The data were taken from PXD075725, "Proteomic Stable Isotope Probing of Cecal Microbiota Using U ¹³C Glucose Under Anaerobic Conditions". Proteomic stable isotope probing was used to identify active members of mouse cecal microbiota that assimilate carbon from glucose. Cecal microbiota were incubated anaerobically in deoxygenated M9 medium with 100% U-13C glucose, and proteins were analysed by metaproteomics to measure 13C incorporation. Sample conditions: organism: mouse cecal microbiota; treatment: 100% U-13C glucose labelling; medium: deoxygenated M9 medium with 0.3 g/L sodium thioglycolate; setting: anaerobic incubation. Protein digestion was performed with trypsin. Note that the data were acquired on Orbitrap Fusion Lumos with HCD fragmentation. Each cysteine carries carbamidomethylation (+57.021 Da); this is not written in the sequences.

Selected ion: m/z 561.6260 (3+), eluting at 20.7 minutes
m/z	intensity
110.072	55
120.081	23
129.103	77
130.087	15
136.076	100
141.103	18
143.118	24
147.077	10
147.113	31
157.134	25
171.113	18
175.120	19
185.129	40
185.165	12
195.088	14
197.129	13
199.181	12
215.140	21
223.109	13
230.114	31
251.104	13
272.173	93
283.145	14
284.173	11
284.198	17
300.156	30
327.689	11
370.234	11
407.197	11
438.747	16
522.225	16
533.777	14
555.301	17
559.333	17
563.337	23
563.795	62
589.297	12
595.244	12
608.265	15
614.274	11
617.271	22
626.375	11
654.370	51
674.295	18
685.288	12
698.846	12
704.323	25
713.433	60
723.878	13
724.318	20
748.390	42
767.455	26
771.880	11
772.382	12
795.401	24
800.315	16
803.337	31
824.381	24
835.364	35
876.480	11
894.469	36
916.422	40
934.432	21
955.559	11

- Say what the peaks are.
  147.113,y1 +K
284.173,y2 +H
674.295,y5 +CTE
803.337,y6 +E
916.422,y7 +L
555.301,b5
654.370,b6 +V
327.689,b6²⁺
767.455,b7 +I
129.103,y1-H2O
130.087,y1-NH3
626.375,a6
110.072,H immonium

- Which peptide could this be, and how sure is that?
  GNRVQVILECTEHK
Confidence in the match: very high

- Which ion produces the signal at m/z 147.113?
  At m/z 147.113 the ion is y1, which denotes the last residue (K), charge 1+.